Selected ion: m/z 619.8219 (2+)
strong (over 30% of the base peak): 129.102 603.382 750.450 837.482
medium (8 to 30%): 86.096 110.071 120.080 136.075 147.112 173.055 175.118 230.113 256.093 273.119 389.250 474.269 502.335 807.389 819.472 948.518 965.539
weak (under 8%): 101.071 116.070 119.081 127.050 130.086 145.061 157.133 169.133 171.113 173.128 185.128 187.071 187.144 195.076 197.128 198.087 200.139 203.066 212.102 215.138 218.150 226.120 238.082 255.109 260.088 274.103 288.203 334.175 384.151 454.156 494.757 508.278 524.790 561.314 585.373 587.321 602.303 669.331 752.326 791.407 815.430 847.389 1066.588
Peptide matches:
1. GDTQSFTLTLR - 0.99
PTMs: none; Elemental formula: C53H87N15O19; Theoretical neutral mass: 1237.6303 Da; Mass error: -0.8 ppm; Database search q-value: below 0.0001; Neutral mass: 1237.629 Da; Order not fixed by the main ion series: G1-D2
Ions assigned: 86.10 [imm. L/I]; 101.07 [imm. Q]; 120.08 [imm. F]; 145.06 [a_2+]; 173.06 [b_2+]; 175.12 [y_1+]; 187.14 [internal TL-CO]; 197.13 [internal TL-H2O]; 212.10 [internal TQ-H2O]; 215.14 [internal TL]; 230.11 [internal TQ]; 256.09 [b_3-H2O+]; 274.10 [b_3+]; 288.20 [y_2+]; 384.15 [b_4-H2O+]; 389.25 [y_3+]; 474.27 [y_8-H2O++]; 502.34 [y_4+]; 524.79 [y_9-H2O++]; 585.37 [y_5-H2O+]; 603.38 [y_5+]; 750.45 [y_6+]; 819.47 [y_7-H2O+]; 837.48 [y_7+]; 948.52 [y_8-NH3+]; 965.54 [y_8+]; 1066.59 [y_9+]

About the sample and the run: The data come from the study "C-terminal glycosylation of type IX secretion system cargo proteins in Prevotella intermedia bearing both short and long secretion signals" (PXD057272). Sample source (organism): Prevotella intermedia ATCC 25611 = DSM 20706. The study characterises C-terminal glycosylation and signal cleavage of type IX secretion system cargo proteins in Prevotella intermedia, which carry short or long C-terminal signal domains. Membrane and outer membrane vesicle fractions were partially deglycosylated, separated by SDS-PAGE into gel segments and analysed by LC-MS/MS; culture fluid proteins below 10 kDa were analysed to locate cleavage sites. Conditions of this sample: strain: ATCC 25611; medium: brain-heart infusion and tryptic soy broth with hemin, vitamin K and cysteine; time: 24 h growth. The digesting enzyme was trypsin. The mass spectrometer was Orbitrap Fusion Lumos.